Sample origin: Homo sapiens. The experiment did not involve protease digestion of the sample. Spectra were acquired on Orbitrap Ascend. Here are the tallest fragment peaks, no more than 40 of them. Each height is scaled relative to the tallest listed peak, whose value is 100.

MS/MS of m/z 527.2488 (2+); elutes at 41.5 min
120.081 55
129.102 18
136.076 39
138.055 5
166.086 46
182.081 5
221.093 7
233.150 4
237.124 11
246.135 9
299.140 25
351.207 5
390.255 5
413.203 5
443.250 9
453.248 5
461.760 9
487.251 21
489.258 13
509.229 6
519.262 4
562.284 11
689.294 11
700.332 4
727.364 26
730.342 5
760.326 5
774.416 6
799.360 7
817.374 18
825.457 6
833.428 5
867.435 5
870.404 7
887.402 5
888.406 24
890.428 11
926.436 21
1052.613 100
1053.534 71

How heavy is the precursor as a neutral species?
1052.483 Da, obtained as 2 × (m/z − 1.00728).

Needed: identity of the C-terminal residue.
That is phenylalanine (F).

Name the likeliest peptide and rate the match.
YYKSTSSAF (99%)

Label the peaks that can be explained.
120.081 F immonium, 136.076 Y immonium, 166.086 y1, 237.124 y2, 299.140 a2, 727.364 y7, 730.342 b6, 799.360 b7-H2O, 817.374 b7, 870.404 b8-H2O, 888.406 b8, 890.428 y8

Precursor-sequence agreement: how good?
m/z calculated: 527.2480. Resulting error: +1.5 ppm.

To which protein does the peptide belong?
Galactose-3-O-sulfotransferase 4 (GAL3ST4, Q96RP7), residues 171 to 179.

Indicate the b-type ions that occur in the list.
b6, b7 and b8.